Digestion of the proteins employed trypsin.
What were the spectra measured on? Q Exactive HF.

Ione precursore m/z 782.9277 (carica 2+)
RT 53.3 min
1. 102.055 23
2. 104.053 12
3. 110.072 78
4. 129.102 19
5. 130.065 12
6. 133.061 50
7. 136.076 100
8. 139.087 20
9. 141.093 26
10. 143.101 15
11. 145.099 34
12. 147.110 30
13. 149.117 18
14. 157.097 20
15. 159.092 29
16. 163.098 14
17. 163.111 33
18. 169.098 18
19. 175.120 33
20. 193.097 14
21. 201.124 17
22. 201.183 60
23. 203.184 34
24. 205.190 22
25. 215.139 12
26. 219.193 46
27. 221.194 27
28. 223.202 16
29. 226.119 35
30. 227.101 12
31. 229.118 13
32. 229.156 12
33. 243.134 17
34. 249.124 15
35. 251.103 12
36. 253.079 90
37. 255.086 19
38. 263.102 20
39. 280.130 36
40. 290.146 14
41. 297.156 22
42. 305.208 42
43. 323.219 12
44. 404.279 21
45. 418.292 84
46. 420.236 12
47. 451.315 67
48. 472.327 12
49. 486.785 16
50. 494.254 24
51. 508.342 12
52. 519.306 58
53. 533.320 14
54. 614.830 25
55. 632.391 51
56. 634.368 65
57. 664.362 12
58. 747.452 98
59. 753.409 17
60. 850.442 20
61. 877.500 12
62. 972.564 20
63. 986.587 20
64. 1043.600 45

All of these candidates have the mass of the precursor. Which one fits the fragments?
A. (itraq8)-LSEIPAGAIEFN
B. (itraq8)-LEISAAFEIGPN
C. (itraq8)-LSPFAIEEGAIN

Selected: A, (itraq8)-LSEIPAGAIEFN.

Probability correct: 99%
Fragment matches:
m/z 102.06: imm(E)
m/z 133.06: y1+
m/z 226.12: internal-PAG
m/z 263.10: y2-NH3+
m/z 280.13: y2+
m/z 297.16: internal-PAGA
m/z 418.29: b1+
m/z 634.37: b3+
m/z 747.45: b4+
m/z 972.56: b7+
m/z 1043.60: b8+